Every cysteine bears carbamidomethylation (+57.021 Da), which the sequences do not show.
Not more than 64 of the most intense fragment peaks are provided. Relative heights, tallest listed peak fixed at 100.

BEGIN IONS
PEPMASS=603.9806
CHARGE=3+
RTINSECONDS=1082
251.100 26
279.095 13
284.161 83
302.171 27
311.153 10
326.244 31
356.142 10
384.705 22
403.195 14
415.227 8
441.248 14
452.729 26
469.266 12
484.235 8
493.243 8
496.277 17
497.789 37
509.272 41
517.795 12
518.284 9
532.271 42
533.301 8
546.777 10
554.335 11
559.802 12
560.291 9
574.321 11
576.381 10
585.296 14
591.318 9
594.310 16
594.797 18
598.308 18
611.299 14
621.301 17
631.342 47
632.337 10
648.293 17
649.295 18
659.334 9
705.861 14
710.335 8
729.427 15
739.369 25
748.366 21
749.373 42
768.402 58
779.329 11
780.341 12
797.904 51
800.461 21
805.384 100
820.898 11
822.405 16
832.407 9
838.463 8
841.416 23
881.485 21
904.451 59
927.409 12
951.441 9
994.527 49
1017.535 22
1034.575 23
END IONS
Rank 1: KSPSGGDFPHADVVAVAR
Posterior probability: 99%
Modifications: none | Formula: C79H124N24O25 | Monoisotopic mass: 1808.9169 Da | Explained intensity: 27% | Bonds covered: 10 of 17 | Source protein: Indole-3-glycerol phosphate synthase (trpC, A0AAE6G519) | Position in protein: 57-74 | Species: Myxococcus xanthus | Stretches of unproven order: G5-D7, D12-V13, V14-R18
Assignments:
mz,ion
469.27,y9^2
509.27,y10-NH3^2
517.80,y10^2
532.27,y16^3
591.32,y11^2
598.31,prec-NH3^3
648.29,b13^2
705.86,y14^2
729.43,y7
749.37,y15^2
797.90,y16^2
800.46,y8
832.41,y17-H2O^2
841.42,y17^2
1017.54,y10-NH3
1034.58,y10
Probably co-isolated: STLVGHDTFTK, charge 2, m/z 603.31; its peaks: b3 302.17, y4 496.28, y6 748.37, y7 805.38, y8 904.45

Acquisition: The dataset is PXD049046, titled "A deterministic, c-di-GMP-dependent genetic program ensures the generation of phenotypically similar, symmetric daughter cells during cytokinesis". Sample from Myxococcus xanthus. Experimental condition: material: cells; treatment: biotin 100 µM and cephalexin 35 µg/ml; time: 4 h; medium: 1% CTT liquid medium; extract: streptavidin enrichment of biotinylated proteins, on-bead tryptic digest. The proteins were cleaved with trypsin. For these measurements the instrument was Orbitrap Exploris 480 and fragmentation was done by HCD.